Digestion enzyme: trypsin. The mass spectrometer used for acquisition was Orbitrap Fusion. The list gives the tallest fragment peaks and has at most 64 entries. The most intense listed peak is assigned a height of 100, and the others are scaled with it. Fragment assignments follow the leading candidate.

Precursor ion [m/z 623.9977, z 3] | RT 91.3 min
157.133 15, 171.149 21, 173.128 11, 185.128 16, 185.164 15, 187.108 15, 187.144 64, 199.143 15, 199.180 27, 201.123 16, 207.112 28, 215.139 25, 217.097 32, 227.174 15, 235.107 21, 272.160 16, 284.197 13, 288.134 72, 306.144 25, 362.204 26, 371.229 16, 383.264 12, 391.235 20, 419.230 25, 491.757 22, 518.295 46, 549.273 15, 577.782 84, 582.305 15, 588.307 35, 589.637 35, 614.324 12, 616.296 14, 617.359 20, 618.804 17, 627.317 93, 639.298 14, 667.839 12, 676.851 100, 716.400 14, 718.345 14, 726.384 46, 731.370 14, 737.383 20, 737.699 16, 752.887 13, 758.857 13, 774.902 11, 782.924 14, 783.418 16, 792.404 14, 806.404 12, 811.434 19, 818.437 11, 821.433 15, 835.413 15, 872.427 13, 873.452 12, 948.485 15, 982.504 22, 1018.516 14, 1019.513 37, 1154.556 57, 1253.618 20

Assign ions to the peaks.
362.204: y(4)+, 811.434: y(9)+, 982.504: y(11)+, 491.757: y(11)++, 549.273: y(12)++, 1154.556: y(13)+, 577.782: y(13)++, 726.384: y(16)++, 782.924: y(17)++, 818.437: y(18)++, 235.107: b(2)+, 306.144: b(3)+, 419.230: b(4)+, 518.295: b(5)+, 617.359: b(6)+, 1253.618: b(13)+, 627.317: b(13)++, 676.851: b(14)++, 187.108: y(2)-NH3+, 217.097: b(2)-H2O+, 288.134: b(3)-H2O+, 618.804: b(13)-NH3++, 667.839: b(14)-H2O++, 774.902: b(17)-NH3++, 207.112: a(2)+, 391.235: a(4)+, 157.133: internal AL-CO, 171.149: internal VV-CO, 185.128: internal AL, 199.143: internal VV, 272.160: internal SAL, 284.197: internal ALV, 371.229: internal SALV, 383.264: internal ALVV

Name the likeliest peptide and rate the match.
- FSALVVVGDGNGHVGVGTGK 0.99

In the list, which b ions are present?
b2, b3, b4, b5, b6, b13 and b14.

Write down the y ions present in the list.
y4, y9, y11, y12, y13, y16, y17 and y18.

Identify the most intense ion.
m/z 676.851 is labelled b(14)++, which refers to the first 14 residues (FSALVVVGDGNGHV), charge 2+.

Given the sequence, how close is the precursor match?
m/z (calc) = 623.9988; error = -1.7 ppm.